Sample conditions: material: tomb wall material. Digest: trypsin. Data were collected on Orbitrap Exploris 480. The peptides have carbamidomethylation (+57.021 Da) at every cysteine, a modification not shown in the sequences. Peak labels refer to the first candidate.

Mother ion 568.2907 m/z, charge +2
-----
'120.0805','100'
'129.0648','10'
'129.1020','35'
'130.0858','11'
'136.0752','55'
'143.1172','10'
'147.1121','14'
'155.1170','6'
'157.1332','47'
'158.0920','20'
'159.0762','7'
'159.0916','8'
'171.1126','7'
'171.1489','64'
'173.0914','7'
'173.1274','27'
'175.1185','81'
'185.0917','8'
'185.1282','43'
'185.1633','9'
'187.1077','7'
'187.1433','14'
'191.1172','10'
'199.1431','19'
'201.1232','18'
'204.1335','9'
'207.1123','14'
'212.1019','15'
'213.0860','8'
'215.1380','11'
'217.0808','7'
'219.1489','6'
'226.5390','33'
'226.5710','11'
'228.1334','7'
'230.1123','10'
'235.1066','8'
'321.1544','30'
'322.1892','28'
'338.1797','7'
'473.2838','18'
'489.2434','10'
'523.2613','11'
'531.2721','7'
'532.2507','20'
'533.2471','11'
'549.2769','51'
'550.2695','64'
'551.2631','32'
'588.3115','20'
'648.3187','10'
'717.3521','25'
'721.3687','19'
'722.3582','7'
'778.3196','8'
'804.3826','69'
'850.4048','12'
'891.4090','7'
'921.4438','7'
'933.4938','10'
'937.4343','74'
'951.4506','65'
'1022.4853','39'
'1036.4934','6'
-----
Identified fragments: 120.0805 is immonium F; 175.1185 is y1; 937.4343 is y8; 171.1489 is a2; 551.2631 is y4; 322.1892 is y2; 158.0920 is y1-17; 199.1431 is b2; 721.3687 is y6; 850.4048 is y7; 533.2471 is y4-18; 1036.4934 is y9
Candidate sequences:
#1 VVSEGINDFR | 0.99
Modified residues: none; Monoisotopic mass: 1134.5669 Da; Mass error: -0.1 ppm; Intensity explained: 32%; Cleavages seen: 7 of 9; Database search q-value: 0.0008; Observed mass: 1134.567 Da; Residues the ladder does not order: G5-I6, N7-D8